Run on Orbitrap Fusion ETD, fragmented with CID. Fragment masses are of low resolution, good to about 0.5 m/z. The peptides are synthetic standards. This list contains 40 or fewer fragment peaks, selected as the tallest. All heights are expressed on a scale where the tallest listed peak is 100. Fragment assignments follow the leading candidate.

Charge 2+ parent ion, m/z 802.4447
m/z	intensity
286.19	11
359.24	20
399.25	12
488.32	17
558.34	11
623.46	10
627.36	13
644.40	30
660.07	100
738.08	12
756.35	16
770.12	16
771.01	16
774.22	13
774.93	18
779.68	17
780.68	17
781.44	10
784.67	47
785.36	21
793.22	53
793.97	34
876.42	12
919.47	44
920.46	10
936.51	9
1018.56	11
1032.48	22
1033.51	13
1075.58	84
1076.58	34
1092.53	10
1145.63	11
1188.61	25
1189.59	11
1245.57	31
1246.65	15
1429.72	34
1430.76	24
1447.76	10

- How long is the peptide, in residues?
  Its length is 14 residues.

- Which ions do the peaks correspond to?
  y11^2 660.07, y9-17 1075.58, p-18^2 793.22, y7-17 919.47, y9-17 13C 1076.58, b13 1429.72, b11 1245.57, y5 644.40, y10-17 1188.61, y3 359.24, y4 488.32, y6-17 756.35, b11 13C 1246.65, y13^2 774.22, y5-17 627.36, b4 399.25, y10-17 13C 1189.59, y8-17 1018.56, b3 286.19, y12 1447.76, y9 1092.53, b11^2 623.46, y7-17 13C 920.46, y7 936.51

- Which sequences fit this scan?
  GVELLGVYERELAR
Reliability: 0.99
Competing matches: nothing close

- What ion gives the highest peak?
  m/z 660.07 corresponds to y11^2, i.e. the last 11 residues (LLGVYERELAR), charge 2+.

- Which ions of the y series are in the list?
  y3, y4, y5, y7, y9, y11, y12 and y13.